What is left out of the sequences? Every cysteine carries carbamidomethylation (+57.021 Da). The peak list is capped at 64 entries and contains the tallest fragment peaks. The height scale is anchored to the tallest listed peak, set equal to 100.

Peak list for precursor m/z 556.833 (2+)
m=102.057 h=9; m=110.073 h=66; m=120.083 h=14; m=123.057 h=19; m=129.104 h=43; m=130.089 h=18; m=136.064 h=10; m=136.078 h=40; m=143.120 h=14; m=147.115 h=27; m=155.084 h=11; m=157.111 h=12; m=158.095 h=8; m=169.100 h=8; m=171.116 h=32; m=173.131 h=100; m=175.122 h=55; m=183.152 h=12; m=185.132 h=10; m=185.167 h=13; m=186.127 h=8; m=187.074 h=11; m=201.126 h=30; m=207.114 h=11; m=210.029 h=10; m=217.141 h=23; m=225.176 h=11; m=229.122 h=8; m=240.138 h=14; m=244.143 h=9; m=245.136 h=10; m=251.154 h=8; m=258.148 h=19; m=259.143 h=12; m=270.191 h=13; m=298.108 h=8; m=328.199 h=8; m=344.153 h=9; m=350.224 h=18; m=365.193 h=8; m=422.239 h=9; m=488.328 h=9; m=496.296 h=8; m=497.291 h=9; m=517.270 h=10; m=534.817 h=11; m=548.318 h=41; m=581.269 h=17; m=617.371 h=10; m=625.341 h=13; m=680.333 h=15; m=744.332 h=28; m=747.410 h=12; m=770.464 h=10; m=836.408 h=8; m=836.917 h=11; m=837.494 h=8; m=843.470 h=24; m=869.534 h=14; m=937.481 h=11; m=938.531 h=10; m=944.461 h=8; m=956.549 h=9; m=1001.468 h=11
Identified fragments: y1 175.122, y4 488.328, y5 617.371, y7 843.470, y7^2+ 422.239, y8 956.549, b2 270.191, b4 496.296, b5 625.341, b7 837.494, b8 938.531, y1-H2O 157.111, y1-NH3 158.095, y2-NH3 259.143, y6-NH3^2+ 365.193, b3-NH3 350.224, b4-NH3^2+ 240.138, p-NH3^2+ 548.318, Imm-E 102.057
Rank 1: RIPEELVTR - 99%
Modified residues: none | Chemical formula: C48H85N15O15 | Monoisotopic mass: 1111.6350 Da | Explained intensity: 27% | Bond coverage: 6 of 8 | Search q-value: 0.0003 | Source protein: DNA primase (dnaG, A0A2X0PY11) | Position in protein: 4-12 | Neutral mass: 1111.651 Da | Stretches of unproven order: P3-E4, L6-V7

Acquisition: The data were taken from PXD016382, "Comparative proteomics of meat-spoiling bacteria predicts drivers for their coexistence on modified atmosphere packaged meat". Conditions of this sample: material: bacterial cells; medium: meat simulation medium; time: exponential growth phase. The enzyme used for digestion was trypsin. Note that the data were acquired on Q Exactive HF-X with HCD fragmentation.